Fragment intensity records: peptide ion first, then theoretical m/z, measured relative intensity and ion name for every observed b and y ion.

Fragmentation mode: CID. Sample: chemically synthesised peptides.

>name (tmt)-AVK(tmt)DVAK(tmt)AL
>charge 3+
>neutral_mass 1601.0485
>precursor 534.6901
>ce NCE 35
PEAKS
436.784 / 100 [b_4^2+]; 730.502 / 32 [y_5]; 631.434 / 10 [y_4]; 651.431 / 10 [y_8^2+]; 486.318 / 9 [b_5^2+]
601.897 / 8 [y_7^2+]; 521.837 / 6 [b_6^2+]; 400.276 / 5 [b_2]; 560.397 / 5 [y_3]; 301.207 / 4 [b_1]
379.270 / 3 [b_3^2+]; 845.529 / 3 [y_6]; 365.755 / 2 [y_5^2+]; 872.561 / 2 [b_4]
$$$$

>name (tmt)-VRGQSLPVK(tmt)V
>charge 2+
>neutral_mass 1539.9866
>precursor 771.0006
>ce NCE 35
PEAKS
712.461 / 100 [b_9^2+]; 671.465 / 57 [y_4]; 870.536 / 22 [b_6]; 475.344 / 17 [y_2]; 1056.661 / 16 [y_8]
871.581 / 13 [y_6]; 1066.657 / 11 [b_8]; 485.340 / 9 [b_2]; 606.885 / 8 [y_9^2+]; 670.420 / 8 [b_4]
784.549 / 6 [y_5]; 484.298 / 4 [b_7^2+]; 329.239 / 3 [b_1]; 574.413 / 3 [y_3]; 542.361 / 2 [b_3]
999.640 / 2 [y_7]; 1212.763 / 2 [y_9]; 967.589 / 1 [b_7]
$$$$

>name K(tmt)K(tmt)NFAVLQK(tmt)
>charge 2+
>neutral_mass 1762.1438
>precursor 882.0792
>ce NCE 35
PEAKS
715.523 / 100 [b_2]; 1047.672 / 81 [b_5]; 976.634 / 56 [b_4]; 1048.635 / 42 [y_7]; 716.487 / 41 [y_4]
376.276 / 33 [y_1]; 1387.883 / 29 [b_8]; 787.524 / 18 [y_5]; 694.445 / 13 [b_8^2+]; 488.821 / 6 [b_4^2+]
524.821 / 5 [y_7^2+]; 1405.893 / 5 [y_8]; 703.450 / 2 [y_8^2+]; 1259.824 / 2 [b_7]; 934.592 / 1 [y_6]
1146.740 / 1 [b_6]
$$$$

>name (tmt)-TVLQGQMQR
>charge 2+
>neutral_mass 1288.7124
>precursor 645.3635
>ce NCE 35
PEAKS
860.441 / 100 [y_7]; 856.509 / 92 [b_6]; 619.298 / 90 [y_5]; 959.509 / 85 [y_8]; 543.370 / 77 [b_3]
671.429 / 77 [b_4]; 430.286 / 73 [b_2]; 1115.608 / 65 [b_8]; 747.357 / 61 [y_6]; 331.218 / 58 [b_1]
987.549 / 54 [b_7]; 728.450 / 25 [b_5]; 303.178 / 23 [y_2]; 562.277 / 18 [y_4]; 434.218 / 15 [y_3]
480.258 / 7 [y_8^2+]; 374.182 / 1 [y_6^2+]
$$$$

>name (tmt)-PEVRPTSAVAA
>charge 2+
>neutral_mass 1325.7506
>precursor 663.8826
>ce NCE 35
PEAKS
619.359 / 100 [b_10^2+]; 583.840 / 95 [b_9^2+]; 871.500 / 54 [y_9]; 456.266 / 45 [b_2]; 534.306 / 45 [b_8^2+]
711.435 / 15 [b_4]; 1067.605 / 11 [b_8]; 555.334 / 10 [b_3]; 1166.673 / 8 [b_9]; 772.431 / 7 [y_8]
498.787 / 6 [b_7^2+]; 616.330 / 5 [y_7]; 455.271 / 4 [b_6^2+]; 1000.542 / 4 [y_10]; 331.198 / 3 [y_4]
519.277 / 3 [y_6]; 909.536 / 1 [b_6]
$$$$

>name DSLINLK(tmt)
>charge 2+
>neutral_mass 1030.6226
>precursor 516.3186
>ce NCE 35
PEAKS
603.403 / 100 [y_3]; 376.276 / 89 [y_1]; 429.234 / 67 [b_4]; 656.361 / 40 [b_6]; 316.150 / 28 [b_3]
489.360 / 27 [y_2]; 716.487 / 20 [y_4]; 415.289 / 13 [y_5^2+]; 543.277 / 12 [b_5]; 358.747 / 8 [y_4^2+]
458.805 / 3 [y_6^2+]
$$$$

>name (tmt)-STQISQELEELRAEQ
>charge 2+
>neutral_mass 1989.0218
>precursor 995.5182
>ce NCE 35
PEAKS
922.484 / 100 [b_14^2+]; 822.444 / 26 [b_12^2+]; 1245.652 / 20 [b_9]; 1331.644 / 20 [y_11]; 874.427 / 19 [y_7]
546.308 / 18 [b_3]; 616.341 / 17 [y_5]; 659.393 / 17 [b_4]; 1116.553 / 16 [y_9]; 1374.695 / 16 [b_10]
746.425 / 14 [b_5]; 1003.526 / 13 [b_7]; 745.384 / 12 [y_6]; 987.511 / 11 [y_8]; 857.962 / 8 [b_13^2+]
1444.728 / 7 [y_12]; 1244.612 / 5 [y_10]; 418.250 / 4 [b_2]; 503.257 / 4 [y_4]; 1487.779 / 4 [b_11]
1673.834 / 3 [y_14]; 317.202 / 2 [b_1]; 837.421 / 2 [y_14^2+]; 1572.786 / 2 [y_13]; 786.897 / 1 [y_13^2+]
$$$$

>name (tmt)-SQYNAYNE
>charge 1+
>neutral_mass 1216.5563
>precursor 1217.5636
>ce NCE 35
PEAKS
956.468 / 100 [b_6]; 793.404 / 85 [b_5]; 1070.510 / 77 [b_7]; 722.367 / 61 [b_4]; 608.324 / 26 [b_3]
445.261 / 11 [b_2]; 901.369 / 2 [y_7]; 773.310 / 1 [y_6]
$$$$

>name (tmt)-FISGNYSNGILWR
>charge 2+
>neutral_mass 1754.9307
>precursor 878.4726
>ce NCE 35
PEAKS
1266.623 / 100 [y_11]; 1379.707 / 66 [y_12]; 377.239 / 62 [b_1]; 845.463 / 54 [y_7]; 1179.591 / 46 [y_10]
490.323 / 40 [b_2]; 1282.663 / 33 [b_10]; 748.419 / 28 [b_5]; 1169.579 / 27 [b_9]; 1395.747 / 27 [b_11]
577.355 / 25 [b_3]; 1008.526 / 20 [y_8]; 911.482 / 17 [b_6]; 1581.826 / 16 [b_12]; 1112.557 / 15 [b_8]
644.388 / 14 [y_5]; 998.514 / 14 [b_7]; 758.431 / 13 [y_6]; 1122.569 / 10 [y_9]; 474.282 / 9 [y_3]
634.376 / 7 [b_4]; 361.198 / 5 [y_2]; 690.357 / 5 [y_12^2+]; 561.788 / 4 [y_9^2+]; 587.366 / 4 [y_4]
590.299 / 2 [y_10^2+]; 633.815 / 2 [y_11^2+]
$$$$

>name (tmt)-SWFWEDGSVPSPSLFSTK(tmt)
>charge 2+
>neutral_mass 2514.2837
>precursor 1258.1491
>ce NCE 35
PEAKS
1192.677 / 100 [y_9]; 1080.499 / 52 [b_6]; 1323.621 / 35 [b_9]; 1008.593 / 34 [y_7]; 1435.799 / 32 [y_12]
1224.552 / 24 [b_8]; 965.472 / 11 [b_5]; 650.350 / 10 [b_3]; 564.355 / 8 [y_3]; 1137.520 / 7 [b_7]
1291.746 / 7 [y_10]; 1507.706 / 7 [b_11]; 711.424 / 6 [y_4]; 836.429 / 6 [b_4]; 1095.625 / 5 [y_8]
1550.826 / 5 [y_13]; 503.282 / 4 [b_2]; 1679.869 / 4 [y_14]; 1865.948 / 3 [y_15]; 376.276 / 2 [y_1]
477.323 / 2 [y_2]; 824.508 / 2 [y_5]; 1378.778 / 2 [y_11]; 1804.874 / 2 [b_14]; 1951.943 / 2 [b_15]
911.540 / 1 [y_6]; 1420.673 / 1 [b_10]
$$$$

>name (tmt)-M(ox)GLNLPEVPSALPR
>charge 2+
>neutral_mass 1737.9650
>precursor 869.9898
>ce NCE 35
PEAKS
965.541 / 100 [y_9]; 739.446 / 77 [y_7]; 774.438 / 54 [b_5]; 640.378 / 53 [y_6]; 1000.534 / 36 [b_7]
1099.602 / 33 [b_8]; 596.838 / 23 [y_11^2+]; 661.354 / 23 [b_4]; 1078.625 / 18 [y_10]; 1192.668 / 18 [y_11]
1362.774 / 17 [y_13]; 681.891 / 10 [y_13^2+]; 547.311 / 9 [b_3]; 377.206 / 8 [b_1]; 483.274 / 8 [y_9^2+]
272.172 / 5 [y_2]; 370.227 / 5 [y_7^2+]; 456.293 / 5 [y_4]; 543.325 / 5 [y_5]; 434.227 / 4 [b_2]
385.256 / 3 [y_3]; 1305.753 / 3 [y_12]; 1467.808 / 3 [b_12]; 1354.724 / 2 [b_11]; 1564.861 / 2 [b_13]
$$$$

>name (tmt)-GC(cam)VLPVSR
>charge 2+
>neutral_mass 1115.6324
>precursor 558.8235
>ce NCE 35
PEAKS
659.375 / 100 [b_4]; 546.291 / 36 [b_3]; 855.496 / 32 [b_6]; 942.528 / 23 [b_7]; 458.272 / 22 [y_4]
447.222 / 15 [b_2]; 571.356 / 12 [y_5]; 670.425 / 11 [y_6]; 175.119 / 9 [y_1]; 830.455 / 9 [y_7]
287.192 / 6 [b_1]; 262.151 / 3 [y_2]; 756.428 / 3 [b_5]; 361.219 / 1 [y_3]
$$$$